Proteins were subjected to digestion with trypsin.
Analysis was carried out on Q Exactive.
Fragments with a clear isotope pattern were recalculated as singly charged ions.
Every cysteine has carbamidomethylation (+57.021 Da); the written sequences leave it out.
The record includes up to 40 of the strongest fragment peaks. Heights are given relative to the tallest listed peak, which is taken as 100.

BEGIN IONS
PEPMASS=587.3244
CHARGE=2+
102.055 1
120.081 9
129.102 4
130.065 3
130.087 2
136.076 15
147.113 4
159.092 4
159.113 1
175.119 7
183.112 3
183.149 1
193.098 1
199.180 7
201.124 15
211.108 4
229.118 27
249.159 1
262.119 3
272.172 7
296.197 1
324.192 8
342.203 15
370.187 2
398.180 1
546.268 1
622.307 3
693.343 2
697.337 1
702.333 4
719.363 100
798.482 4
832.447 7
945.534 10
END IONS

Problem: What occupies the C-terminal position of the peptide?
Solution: R, that is, arginine.

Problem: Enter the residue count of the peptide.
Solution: It has 10 residues.

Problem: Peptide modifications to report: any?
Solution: None.

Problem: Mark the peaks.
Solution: 175.12 (y1 +R), 622.31 (y5), 719.36 (y6 +P), 832.45 (y7 +I), 945.53 (y8 +L), 229.12 (b2 +EV), 342.20 (b3 +L), 702.33 (y6-NH3), 211.11 (b2-H2O), 324.19 (b3-H2O), 102.06 (a1), 201.12 (a2), 398.18 (int(PGGW)), 120.08 (immonium F), 159.09 (immonium W)

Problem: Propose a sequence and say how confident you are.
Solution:
  EVLIPGGWFR (99%)

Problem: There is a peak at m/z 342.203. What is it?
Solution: Ion: b3. m/z: 342.203. Corresponds to the first 3 residues (EVL), charge 1+.